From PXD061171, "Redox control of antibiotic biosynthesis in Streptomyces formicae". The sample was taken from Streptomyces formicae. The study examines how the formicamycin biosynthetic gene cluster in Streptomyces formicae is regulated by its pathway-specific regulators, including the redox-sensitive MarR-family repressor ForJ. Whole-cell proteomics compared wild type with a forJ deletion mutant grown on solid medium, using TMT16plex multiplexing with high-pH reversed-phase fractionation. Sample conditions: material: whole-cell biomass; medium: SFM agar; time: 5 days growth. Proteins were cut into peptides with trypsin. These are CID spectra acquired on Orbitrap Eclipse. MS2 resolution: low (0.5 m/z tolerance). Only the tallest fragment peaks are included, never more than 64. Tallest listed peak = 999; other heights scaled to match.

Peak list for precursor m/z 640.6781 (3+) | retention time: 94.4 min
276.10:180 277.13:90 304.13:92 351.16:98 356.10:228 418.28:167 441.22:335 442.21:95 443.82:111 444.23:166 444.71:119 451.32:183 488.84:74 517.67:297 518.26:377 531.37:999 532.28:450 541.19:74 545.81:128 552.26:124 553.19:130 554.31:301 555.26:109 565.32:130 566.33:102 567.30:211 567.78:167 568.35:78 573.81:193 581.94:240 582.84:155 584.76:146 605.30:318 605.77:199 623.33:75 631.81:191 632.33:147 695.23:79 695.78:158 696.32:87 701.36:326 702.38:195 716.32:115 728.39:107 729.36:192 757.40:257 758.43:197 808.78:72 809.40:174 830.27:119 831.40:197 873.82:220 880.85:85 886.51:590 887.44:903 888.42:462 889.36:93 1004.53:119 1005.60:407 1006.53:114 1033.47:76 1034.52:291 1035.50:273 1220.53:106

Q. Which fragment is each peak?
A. b2 at 531.37, y7 at 887.44, b5 at 886.51, y7 isotope at 888.42, b2 isotope at 532.28, y3 at 441.22, y5 at 701.36, y4 at 554.31, y8++ or b6++ at 517.67, y8 at 1034.52, b4 at 757.40, y5 isotope at 702.38, b11++ at 809.40, b1 at 418.28, y7++ at 444.23, y11++ at 695.78, b7++ at 545.81, y6 at 830.27, y4 isotope at 555.26, y5++ at 351.16, y3 isotope at 442.21, y2 at 304.13, b6 at 1033.47

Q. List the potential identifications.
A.
1) (tmtpro)-LLPEEFGEFLHER (99%)

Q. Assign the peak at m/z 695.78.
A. The m/z 695.78 peak is y11++, meaning the last 11 residues (PEEFGEFLHER), charge 2+.

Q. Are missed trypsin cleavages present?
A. No missed cleavages.